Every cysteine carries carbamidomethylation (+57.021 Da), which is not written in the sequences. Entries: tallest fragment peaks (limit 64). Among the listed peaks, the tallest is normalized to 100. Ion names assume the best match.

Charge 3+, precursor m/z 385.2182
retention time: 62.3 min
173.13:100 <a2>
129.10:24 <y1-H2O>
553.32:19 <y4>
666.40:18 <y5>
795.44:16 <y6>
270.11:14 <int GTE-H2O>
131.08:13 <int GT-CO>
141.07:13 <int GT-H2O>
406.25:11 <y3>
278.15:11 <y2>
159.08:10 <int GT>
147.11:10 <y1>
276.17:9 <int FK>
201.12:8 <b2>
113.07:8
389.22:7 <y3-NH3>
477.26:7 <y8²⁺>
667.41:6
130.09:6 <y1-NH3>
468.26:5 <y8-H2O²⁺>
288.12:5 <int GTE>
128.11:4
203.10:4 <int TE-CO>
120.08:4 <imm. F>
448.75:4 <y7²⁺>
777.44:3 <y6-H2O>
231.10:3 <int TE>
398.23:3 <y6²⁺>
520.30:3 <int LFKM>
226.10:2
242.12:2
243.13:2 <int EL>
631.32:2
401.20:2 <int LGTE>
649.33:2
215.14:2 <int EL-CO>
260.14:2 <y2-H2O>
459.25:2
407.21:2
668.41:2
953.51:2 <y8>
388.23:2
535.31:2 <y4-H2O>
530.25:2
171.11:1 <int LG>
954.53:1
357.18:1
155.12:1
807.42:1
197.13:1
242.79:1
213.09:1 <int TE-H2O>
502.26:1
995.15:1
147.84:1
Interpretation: SLGTELFKMK (prob. 99%)
Molecular formula: C52H88N12O15S; Explained intensity: 88%; Bond coverage: 8 of 9; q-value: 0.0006; Observed mass: 1152.633 Da; Residues whose order the peaks leave open: S1-L2

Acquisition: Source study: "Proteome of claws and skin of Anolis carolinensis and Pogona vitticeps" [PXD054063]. Species listed for the study: Anolis carolinensis and Pogona vitticeps. Digestion: trypsin. Instrument: Orbitrap Exploris 480; fragmentation: HCD.